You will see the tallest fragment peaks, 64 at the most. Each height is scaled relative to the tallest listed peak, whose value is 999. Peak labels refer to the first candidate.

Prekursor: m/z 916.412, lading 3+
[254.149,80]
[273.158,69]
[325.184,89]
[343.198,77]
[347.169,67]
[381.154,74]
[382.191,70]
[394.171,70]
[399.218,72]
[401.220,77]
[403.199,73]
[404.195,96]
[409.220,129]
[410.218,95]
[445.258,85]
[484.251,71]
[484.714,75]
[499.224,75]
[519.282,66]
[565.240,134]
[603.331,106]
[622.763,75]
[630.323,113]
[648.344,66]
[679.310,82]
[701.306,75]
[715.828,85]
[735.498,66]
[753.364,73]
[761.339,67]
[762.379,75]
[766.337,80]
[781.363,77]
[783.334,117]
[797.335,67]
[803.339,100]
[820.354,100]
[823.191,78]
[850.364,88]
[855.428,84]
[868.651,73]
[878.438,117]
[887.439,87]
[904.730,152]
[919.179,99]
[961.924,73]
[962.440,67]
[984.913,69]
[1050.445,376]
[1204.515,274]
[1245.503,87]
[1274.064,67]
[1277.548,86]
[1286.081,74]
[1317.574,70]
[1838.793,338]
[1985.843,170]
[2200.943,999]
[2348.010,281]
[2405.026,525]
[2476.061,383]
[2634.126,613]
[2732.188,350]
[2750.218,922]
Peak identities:
ion	m/z
b3-H2O	254.149
b4-H2O	325.184
b4	343.198
int. AAGF	347.169
int. QDH	381.154
y3	409.220
y9++	565.240
y10++	622.763
b7-H2O	630.323
b7	648.344
b8	762.379
y16-NH3++	984.913
y17++	1050.445
y22++	1274.064
y23++	1317.574
y15	1838.793
y16	1985.843
y18	2200.943
y19	2348.010
y20	2405.026
y21	2476.061
y23	2634.126
Possible peptides:
1) LSAAGFTNFTQDHLDYHGSM[Oxidation]EAYR (very strong)
Modified residues: oxidation on M20; Calculated mass: 2746.2082 Da; Intensity explained: 50%; Bonds covered: 12 of 23; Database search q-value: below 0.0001; Protein: UDP-N-acetylmuramoyl-L-alanyl-D-glutamate--2,6-diaminopimelate ligase (murE, Q9A595); Neutral mass: 2746.214 Da; Order not fixed by the main ion series: T10-L14, Y16-E21, A22-R24

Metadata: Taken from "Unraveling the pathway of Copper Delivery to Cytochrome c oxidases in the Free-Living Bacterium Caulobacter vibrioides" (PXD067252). Sample species: Caulobacter vibrioides NA1000. Conditions of this sample: strain: NA1000; material: whole cells. The protein sample was treated with trypsin for digestion. The peptides were measured on timsTOF Pro.